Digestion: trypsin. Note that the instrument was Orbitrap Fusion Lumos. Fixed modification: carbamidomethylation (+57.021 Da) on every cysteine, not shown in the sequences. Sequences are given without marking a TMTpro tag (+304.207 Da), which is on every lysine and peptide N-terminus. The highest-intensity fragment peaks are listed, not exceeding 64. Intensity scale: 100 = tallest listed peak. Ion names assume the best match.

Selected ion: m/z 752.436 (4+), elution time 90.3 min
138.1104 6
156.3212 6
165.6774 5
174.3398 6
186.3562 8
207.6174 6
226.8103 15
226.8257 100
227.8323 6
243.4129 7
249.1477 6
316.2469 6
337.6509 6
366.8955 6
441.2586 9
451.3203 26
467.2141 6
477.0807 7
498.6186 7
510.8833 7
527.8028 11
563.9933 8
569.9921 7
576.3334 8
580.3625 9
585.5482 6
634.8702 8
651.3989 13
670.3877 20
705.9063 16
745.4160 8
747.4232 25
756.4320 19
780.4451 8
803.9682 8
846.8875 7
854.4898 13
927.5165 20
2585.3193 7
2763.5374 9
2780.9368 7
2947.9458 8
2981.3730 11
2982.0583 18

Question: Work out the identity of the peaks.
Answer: y1 +K = 451.32, y2 +E = 580.36, y3 +A = 651.40, y4 +E = 780.45, y5 +F = 927.52, b4 2+ = 527.80, b6 2+ +IT = 634.87, b7 2+ +A = 670.39, b8 2+ +A = 705.91, b9 2+ +T = 756.43, b9-H2O 2+ = 747.42, b10-H2O 2+ = 803.97, b11-H2O 2+ = 854.49

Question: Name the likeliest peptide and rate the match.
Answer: SKN(deam)DITAATLTQIIFEAEK 95%

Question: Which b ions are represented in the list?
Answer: b4, b6, b7, b8 and b9.

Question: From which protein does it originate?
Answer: Putative regulator for granula-associated protein (Bd0223, Q6MR75), residues 58 to 76.

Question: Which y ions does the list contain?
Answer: y1, y2, y3, y4 and y5.